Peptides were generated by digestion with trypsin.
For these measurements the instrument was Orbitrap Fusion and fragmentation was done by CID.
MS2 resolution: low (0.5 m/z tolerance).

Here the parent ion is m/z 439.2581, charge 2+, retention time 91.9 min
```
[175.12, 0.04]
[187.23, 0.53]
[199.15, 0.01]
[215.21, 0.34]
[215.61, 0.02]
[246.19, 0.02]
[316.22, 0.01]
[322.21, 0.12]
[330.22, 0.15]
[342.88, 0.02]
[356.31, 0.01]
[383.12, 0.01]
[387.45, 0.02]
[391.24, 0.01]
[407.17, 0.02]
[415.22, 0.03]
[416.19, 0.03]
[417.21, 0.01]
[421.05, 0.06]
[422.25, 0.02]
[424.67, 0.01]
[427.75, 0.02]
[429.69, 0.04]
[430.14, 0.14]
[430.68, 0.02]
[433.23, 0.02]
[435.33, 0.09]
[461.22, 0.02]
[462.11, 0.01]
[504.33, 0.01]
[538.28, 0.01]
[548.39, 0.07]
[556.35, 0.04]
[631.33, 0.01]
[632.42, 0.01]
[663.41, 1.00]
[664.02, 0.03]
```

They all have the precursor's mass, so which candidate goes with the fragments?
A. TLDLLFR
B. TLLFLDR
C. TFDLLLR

The peptide is TLDLLFR (A). In terms of matched b and y ions, the counts are 8 for A, 3 for B and 1 for C.

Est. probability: 99%
Annotation: y1 at 175.12, a2 at 187.23, b2 at 215.21, y2 at 322.21, b3 at 330.22, a4 at 415.22, precursor-18(2+) at 430.14, y3 at 435.33, y4 at 548.39, b5 at 556.35, y5 at 663.41